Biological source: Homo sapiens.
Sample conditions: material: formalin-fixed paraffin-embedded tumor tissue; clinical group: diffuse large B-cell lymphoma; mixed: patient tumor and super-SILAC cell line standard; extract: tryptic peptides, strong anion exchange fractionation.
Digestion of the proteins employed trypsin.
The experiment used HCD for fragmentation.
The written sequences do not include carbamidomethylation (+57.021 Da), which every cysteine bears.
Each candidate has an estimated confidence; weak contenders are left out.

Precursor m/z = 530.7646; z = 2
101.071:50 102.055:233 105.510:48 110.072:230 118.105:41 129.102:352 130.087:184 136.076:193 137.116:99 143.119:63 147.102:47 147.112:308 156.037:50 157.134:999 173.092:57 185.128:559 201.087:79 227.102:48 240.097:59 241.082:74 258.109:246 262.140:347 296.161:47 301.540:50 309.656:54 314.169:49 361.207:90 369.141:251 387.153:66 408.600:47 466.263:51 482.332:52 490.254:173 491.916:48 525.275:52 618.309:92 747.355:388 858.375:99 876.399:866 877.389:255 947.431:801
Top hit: LAEEQEVN(+0.98)K 99%
Modified residues: deamidation on N8 | Chemical formula: C44H73N11O19 | Calculated mass: 1059.5084 Da | Mass error: +5.9 ppm | Backbone bonds with an ion: 8 of 8
Ion assignments: 101.071 [imm. Q] | 102.055 [imm. E] | 129.102 [y1-H2O+] | 130.087 [y1-NH3+] | 147.112 [y1+] | 157.134 [a2+] | 173.092 [int. AE-CO] | 185.128 [b2+] | 201.087 [int. AE] | 240.097 [int. EQ-H2O] | 258.109 [int. EQ] | 262.140 [y2+] | 296.161 [b3-H2O+] | 309.656 [y5++] | 314.169 [b3+] | 361.207 [y3+] | 369.141 [int. EEQ-H2O] | 387.153 [int. EEQ] | 490.254 [y4+] | 618.309 [y5+] | 747.355 [y6+] | 858.375 [y7-H2O+] | 876.399 [y7+] | 947.431 [y8+]